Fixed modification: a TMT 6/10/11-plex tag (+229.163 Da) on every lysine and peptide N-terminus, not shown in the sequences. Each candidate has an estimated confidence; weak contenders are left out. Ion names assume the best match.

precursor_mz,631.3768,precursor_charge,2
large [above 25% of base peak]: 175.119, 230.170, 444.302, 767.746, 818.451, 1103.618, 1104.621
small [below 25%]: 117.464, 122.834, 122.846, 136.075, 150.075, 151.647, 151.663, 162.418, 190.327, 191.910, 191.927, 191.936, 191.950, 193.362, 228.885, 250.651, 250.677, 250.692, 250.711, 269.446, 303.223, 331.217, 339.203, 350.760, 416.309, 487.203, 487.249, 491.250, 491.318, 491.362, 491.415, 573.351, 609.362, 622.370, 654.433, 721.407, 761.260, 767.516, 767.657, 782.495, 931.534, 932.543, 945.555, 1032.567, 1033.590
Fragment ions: 175.12: y1 +R, 818.45: y7, 931.53: y8 +L, 331.22: b1 +T, 444.30: b2 +L, 654.43: b4 +PL, 782.50: b5 +Q, 945.56: b6 +Y, 303.22: a1, 416.31: a2, 622.37: precursor-H2O(2+), 339.20: int(PLQ), 136.08: immonium Y, 230.17: cleaved tag, 932.54: y8 13C
Top candidate: TLPLQYAAR, probability 0.99
Chemical formula: C55[13C]4H97N14[15N]O15; Matched intensity: 36%; Backbone bonds with an ion: 6 of 8; Order taken from the database: P3-L4

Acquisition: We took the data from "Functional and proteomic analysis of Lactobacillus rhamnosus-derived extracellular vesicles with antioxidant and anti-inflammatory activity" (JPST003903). Biological source: Lacticaseibacillus rhamnosus. Sample details: strain: BS-Pro-8 (KCTC 15876BP); material: bacterial vesicles (extracellular vesicles and cell-derived vesicles, pooled); method: TMT 6-plex, nano-LC C18, Orbitrap Exploris 480; tmt channels: extracellular vesicles and cell-derived vesicles. The peptides come from proteins digested with trypsin. Fragmentation = HCD.